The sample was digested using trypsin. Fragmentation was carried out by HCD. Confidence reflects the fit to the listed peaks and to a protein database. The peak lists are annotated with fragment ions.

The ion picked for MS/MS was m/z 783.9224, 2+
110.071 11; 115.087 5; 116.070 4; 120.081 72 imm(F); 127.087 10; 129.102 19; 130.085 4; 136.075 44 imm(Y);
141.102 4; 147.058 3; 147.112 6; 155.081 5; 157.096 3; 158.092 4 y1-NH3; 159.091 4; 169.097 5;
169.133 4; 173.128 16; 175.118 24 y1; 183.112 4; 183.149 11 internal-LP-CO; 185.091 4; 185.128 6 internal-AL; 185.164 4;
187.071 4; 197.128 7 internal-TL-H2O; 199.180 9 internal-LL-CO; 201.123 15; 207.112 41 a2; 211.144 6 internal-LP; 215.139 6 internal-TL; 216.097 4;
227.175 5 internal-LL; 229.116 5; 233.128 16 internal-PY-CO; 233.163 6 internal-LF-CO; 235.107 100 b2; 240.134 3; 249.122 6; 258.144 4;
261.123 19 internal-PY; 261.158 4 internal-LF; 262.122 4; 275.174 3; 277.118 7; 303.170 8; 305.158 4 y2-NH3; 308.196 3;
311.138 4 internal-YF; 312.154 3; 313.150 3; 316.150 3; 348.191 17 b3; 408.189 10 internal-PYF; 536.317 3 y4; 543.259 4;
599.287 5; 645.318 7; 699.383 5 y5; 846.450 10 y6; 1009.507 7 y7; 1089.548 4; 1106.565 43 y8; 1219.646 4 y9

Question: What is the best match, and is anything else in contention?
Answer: YALLPYFYTLFR (confidence 99%)